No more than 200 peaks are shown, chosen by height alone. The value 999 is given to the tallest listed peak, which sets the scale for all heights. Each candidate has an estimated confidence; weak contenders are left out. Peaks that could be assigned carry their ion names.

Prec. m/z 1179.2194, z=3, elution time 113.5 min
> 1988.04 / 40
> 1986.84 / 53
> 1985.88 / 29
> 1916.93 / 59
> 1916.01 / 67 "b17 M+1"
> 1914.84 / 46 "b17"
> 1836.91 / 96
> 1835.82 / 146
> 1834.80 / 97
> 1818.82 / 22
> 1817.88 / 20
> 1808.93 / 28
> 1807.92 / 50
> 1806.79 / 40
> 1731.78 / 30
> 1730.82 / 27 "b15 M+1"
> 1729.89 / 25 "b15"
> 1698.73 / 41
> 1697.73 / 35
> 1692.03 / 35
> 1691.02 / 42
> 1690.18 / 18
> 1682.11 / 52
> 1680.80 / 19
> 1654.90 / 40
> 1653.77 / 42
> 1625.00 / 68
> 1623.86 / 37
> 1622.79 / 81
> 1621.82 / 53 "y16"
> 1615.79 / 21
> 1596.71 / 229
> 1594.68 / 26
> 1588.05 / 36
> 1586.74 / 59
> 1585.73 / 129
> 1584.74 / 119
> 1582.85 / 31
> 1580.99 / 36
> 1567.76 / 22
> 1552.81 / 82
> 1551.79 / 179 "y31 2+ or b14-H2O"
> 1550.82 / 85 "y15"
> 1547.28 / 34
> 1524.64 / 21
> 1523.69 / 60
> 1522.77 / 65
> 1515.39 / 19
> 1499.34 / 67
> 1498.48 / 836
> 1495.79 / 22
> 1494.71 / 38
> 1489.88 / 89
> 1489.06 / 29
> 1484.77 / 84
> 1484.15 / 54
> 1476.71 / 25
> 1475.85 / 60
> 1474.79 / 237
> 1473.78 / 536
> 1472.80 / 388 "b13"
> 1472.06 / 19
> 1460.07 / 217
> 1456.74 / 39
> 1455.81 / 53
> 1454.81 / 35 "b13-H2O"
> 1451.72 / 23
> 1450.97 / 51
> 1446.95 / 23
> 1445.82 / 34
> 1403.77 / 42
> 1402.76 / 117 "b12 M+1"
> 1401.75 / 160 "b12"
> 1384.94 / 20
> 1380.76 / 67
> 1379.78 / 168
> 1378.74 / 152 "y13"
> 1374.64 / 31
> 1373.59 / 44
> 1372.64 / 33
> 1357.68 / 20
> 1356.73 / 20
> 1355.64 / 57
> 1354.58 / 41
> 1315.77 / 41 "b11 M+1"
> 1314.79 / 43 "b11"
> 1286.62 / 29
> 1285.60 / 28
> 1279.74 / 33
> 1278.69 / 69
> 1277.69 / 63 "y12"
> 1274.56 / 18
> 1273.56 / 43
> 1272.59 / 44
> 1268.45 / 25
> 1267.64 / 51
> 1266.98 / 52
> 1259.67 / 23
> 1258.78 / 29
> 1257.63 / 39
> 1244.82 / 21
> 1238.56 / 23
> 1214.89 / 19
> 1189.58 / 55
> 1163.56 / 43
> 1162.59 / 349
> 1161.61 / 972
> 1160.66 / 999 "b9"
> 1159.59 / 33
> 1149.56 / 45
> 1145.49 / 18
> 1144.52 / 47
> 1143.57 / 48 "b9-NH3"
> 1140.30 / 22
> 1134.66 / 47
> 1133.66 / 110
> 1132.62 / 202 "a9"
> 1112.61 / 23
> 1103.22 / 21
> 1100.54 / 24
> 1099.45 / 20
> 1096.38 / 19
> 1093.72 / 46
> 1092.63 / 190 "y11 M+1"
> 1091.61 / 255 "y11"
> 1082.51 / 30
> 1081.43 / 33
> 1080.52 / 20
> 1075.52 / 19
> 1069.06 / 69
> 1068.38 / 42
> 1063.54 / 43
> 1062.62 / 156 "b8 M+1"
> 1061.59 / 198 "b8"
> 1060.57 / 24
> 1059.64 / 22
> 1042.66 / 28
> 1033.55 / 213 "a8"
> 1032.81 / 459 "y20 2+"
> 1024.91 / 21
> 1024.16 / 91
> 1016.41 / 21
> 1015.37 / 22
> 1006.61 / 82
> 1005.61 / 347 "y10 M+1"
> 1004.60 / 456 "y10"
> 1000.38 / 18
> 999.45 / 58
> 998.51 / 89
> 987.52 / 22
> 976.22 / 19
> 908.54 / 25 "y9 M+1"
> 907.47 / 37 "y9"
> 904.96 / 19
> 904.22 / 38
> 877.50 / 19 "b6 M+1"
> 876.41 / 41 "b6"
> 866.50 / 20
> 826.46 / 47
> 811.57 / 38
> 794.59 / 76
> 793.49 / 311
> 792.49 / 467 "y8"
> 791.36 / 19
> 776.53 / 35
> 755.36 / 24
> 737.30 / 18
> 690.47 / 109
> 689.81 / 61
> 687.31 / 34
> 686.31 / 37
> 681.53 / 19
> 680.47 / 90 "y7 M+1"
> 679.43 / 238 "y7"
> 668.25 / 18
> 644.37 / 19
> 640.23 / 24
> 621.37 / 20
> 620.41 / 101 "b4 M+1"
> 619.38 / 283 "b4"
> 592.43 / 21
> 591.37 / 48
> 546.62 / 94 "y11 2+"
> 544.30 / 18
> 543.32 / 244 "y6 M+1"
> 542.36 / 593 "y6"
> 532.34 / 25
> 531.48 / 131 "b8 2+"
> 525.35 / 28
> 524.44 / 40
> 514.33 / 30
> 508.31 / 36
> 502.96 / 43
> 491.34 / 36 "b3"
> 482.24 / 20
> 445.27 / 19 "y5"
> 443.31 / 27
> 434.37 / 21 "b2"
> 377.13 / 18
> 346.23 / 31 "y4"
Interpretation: [TMT6plex]-FGGQPC[Carbamidomethyl]QGVPGSAPC[Carbamidomethyl]GQAGDTWSPDLHPVGGGR (confidence 0.99)
Elemental formula: C148[13C]4H228N45[15N]O48S2
Calculated monoisotopic mass: 3534.6360 Da
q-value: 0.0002
Neutral mass: 3534.636 Da

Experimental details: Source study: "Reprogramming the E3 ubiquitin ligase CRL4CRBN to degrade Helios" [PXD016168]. The sample derives from Homo sapiens. Conditions of this sample: run type: fraction series; strain: Jurkat; material: cells; health: T-cell acute lymphoblastic leukemia cell line; time: 4 hours; tmt channels: vehicle (DMSO) x3, ALV1 1 µM, ALV2 1 µM; fraction: 22. Protease: trypsin. Tandem mass spectra were obtained on Orbitrap Fusion Lumos by means of CID fragmentation. Fragment masses are of low resolution, good to about 0.5 m/z.